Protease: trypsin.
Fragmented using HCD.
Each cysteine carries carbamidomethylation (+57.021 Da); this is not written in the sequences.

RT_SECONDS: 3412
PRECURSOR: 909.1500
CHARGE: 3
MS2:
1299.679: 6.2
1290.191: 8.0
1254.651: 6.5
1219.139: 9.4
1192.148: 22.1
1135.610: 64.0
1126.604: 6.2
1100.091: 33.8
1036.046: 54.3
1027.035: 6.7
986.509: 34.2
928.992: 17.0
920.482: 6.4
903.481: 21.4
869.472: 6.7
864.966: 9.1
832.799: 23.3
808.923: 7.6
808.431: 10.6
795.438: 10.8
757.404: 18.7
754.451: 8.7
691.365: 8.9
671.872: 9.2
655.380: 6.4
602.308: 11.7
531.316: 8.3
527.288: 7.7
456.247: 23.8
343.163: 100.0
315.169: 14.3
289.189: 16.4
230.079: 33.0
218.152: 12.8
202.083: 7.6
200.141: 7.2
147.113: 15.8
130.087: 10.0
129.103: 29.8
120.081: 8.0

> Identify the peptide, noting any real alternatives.
1. NDLIAKVDQLSGEQEVLRGELEAAK | 90%

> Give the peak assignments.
[(147.113, "y1"), (218.152, "y2"), (289.189, "y3"), (531.316, "y5"), (671.872, "y12^2"), (808.431, "y15^2"), (864.966, "y16^2"), (928.992, "y17^2"), (986.509, "y18^2"), (1036.046, "y19^2"), (1100.091, "y20^2"), (1135.610, "y21^2"), (1192.148, "y22^2"), (832.799, "y23^3"), (230.079, "b2"), (343.163, "b3"), (456.247, "b4"), (527.288, "b5"), (655.380, "b6"), (754.451, "b7"), (869.472, "b8"), (1219.139, "b22^2"), (1254.651, "b23^2"), (1290.191, "b24^2"), (129.103, "y1-18"), (130.087, "y1-17"), (200.141, "y2-18"), (920.482, "y17-17^2"), (1027.035, "y19-18^2"), (1126.604, "y21-18^2"), (202.083, "a2"), (315.169, "a3"), (903.481, "p-17^3")]